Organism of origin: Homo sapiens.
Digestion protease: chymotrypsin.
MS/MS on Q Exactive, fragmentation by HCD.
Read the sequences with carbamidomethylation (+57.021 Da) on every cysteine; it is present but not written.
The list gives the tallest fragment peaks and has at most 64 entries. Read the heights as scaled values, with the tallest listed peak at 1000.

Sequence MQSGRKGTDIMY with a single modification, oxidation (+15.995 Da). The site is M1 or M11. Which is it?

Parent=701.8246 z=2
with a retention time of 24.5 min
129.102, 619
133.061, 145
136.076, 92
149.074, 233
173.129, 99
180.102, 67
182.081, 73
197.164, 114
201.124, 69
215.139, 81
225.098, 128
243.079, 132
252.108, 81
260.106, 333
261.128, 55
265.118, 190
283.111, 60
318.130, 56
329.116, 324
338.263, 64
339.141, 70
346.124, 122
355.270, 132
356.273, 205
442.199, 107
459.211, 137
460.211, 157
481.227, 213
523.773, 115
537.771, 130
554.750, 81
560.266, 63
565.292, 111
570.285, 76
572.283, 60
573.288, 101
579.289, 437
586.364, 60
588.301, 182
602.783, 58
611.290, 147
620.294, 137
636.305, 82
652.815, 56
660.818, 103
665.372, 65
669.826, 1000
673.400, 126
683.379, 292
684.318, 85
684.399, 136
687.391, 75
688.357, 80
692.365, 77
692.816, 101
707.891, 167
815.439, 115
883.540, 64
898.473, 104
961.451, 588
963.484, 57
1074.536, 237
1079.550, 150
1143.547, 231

The signal assigned to b2 at 260.106, y2 at 329.116 and b9 at 961.451 is compatible with M11 and not with M1. Site assignment: M11 (MQSGRKGTDIM(+15.99)Y).

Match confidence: very high, 99%
Matched peaks: 669.826 precursor-CH4SO++, 961.451 b9, 260.106 b2, 329.116 y2, 1074.536 b10, 1143.547 y10, 481.227 b9++, 265.118 y2-CH4SO, 1079.550 y10-CH4SO, 611.290 b11++, 243.079 b2-NH3, 537.771 b10++, 442.199 y3, 692.816 precursor-H2O++, 136.076 imm(Y), 636.305 y11++, 688.357 b6, 182.081 y1, 560.266 b5